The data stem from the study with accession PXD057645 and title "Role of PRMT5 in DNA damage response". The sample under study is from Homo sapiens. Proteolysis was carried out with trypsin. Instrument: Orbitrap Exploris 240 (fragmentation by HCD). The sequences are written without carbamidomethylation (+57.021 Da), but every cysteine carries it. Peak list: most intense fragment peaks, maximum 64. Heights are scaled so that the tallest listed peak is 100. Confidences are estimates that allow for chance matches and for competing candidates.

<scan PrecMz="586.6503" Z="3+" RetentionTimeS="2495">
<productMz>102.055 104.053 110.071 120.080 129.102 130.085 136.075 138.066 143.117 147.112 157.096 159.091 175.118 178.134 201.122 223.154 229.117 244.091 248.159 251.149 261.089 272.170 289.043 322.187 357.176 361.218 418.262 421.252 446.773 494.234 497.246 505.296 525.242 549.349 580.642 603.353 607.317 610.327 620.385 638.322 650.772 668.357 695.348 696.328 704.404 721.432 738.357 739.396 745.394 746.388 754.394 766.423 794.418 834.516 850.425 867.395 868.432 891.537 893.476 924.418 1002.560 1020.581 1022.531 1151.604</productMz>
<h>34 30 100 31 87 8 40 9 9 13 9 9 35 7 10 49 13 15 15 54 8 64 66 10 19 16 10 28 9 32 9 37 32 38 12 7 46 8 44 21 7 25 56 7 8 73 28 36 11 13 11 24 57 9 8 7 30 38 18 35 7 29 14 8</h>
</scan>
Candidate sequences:
1. HLQDLMEGLTAKVFR, probability 0.99
Mods: none | Elemental formula: C78H128N22O22S | Intensity explained: 54% | Backbone bonds with an ion: 12 of 14 | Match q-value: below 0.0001 | From protein: DNA topoisomerase 1 (TOP1, P11387) | Species: Homo sapiens | Neutral mass: 1756.929 Da
Ion assignments: 110.071 imm H, 721.432 y6, 251.149 b2, 223.154 a2, 607.317 b5, 620.385 y5, 549.349 y4, 891.537 y8, 924.418 b8, 175.118 y1, 102.055 imm E, 494.234 b4, 120.080 imm F, 104.053 imm M, 1020.581 y9, 421.252 y3, 738.357 b6, 357.176 internal LQD, 361.218 y6++, 244.091 internal QD, 229.117 internal DL, 580.642 parent-H2O+++, 754.394 y13++, 745.394 y13-H2O++, 322.187 y2, 201.122 internal DL-CO, 834.516 y7, 261.089 internal ME, 704.404 y6-NH3, 867.395 b7, 603.353 y5-NH3, 1002.560 y9-H2O